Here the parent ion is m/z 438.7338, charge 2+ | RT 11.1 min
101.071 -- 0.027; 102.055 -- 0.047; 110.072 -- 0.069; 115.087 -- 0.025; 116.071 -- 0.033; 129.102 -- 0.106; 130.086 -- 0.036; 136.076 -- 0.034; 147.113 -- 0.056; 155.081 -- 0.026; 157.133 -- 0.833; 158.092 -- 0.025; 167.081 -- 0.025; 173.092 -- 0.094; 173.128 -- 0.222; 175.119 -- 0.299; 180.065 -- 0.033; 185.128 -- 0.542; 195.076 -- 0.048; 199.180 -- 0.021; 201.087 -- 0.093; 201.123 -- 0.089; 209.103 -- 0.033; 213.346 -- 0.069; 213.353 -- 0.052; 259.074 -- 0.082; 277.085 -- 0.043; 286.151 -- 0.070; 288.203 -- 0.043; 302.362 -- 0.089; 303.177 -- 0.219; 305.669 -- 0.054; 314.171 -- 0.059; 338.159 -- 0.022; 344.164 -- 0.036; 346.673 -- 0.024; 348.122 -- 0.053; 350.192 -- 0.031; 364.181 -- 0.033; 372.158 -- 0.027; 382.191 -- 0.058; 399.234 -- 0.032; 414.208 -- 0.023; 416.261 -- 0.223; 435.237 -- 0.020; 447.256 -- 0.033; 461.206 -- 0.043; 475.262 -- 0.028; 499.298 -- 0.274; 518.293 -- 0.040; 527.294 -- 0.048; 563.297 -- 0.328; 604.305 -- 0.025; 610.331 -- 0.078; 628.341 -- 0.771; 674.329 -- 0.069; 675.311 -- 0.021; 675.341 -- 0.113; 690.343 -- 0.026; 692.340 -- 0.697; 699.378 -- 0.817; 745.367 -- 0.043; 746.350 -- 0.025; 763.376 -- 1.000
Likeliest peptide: IAEM[Oxidation]IQR
How sure: very high, 99%
Could also be: none
Formula: C36H65N11O12S
Monoisotopic mass: 875.4535 Da
Matched intensity: 80%
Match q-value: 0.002
Measured neutral mass: 875.453 Da
Labelled peaks: y1 at 175.119 | y2 at 303.177 | y3 at 416.261 | y4 at 563.297 | y5 at 692.340 | y5^2 at 346.673 | y6 at 763.376 | y6^2 at 382.191 | b2 at 185.128 | b3 at 314.171 | b4 at 461.206 | y1-17 at 158.092 | y2-17 at 286.151 | y3-17 at 399.234 | y4-64 at 499.298 | y5-64 at 628.341 | y5-18 at 674.329 | y5-17 at 675.311 | y5-17^2 at 338.159 | y6-64 at 699.378 | y6-18 at 745.367 | y6-17 at 746.350 | y6-64^2 at 350.192 | a2 at 157.133 | internal AE-28 at 173.092 | internal AE at 201.087 | internal EM[Oxidation]-18 at 259.074 | internal EM[Oxidation] at 277.085 | internal AEM[Oxidation] at 348.122 | imm(Q) at 101.071 | imm(E) at 102.055

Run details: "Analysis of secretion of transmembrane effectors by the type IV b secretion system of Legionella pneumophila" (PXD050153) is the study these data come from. Source species: Legionella pneumophila. The peptides result from digestion with trypsin. Acquisition details: instrument Q Exactive, fragmentation HCD.